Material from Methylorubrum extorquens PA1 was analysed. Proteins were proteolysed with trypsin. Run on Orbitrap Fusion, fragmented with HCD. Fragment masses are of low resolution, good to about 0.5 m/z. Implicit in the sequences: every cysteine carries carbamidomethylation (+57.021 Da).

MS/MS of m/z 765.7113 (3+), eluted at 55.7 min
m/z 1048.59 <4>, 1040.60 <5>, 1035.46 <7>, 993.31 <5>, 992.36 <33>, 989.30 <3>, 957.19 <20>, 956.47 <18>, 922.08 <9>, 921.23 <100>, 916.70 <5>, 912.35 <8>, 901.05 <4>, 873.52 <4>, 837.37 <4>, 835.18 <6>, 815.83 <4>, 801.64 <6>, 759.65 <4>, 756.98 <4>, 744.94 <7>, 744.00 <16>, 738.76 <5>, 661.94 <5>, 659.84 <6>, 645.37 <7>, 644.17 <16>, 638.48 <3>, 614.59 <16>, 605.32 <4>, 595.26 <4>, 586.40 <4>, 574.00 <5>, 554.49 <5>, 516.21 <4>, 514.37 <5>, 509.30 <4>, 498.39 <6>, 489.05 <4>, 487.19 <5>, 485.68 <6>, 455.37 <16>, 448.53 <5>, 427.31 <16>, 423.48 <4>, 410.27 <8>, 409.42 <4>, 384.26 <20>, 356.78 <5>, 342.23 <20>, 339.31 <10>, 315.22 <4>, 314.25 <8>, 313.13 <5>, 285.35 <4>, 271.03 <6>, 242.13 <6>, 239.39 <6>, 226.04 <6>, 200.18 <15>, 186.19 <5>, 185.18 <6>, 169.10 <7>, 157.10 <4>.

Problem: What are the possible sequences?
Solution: GAALAAPAADAEPPPREAWYDR
ID confidence: 99%

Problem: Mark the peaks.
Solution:
644.17	y10²⁺
744.00	y12²⁺
801.64	y13²⁺
921.23	y16²⁺
614.59	y16³⁺
956.47	y17²⁺
992.36	y18²⁺
1048.59	y19²⁺
200.18	b3
313.13	b4
384.26	b5
455.37	b6
427.31	a6

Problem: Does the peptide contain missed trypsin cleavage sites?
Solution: 1; cleavage was missed after R16.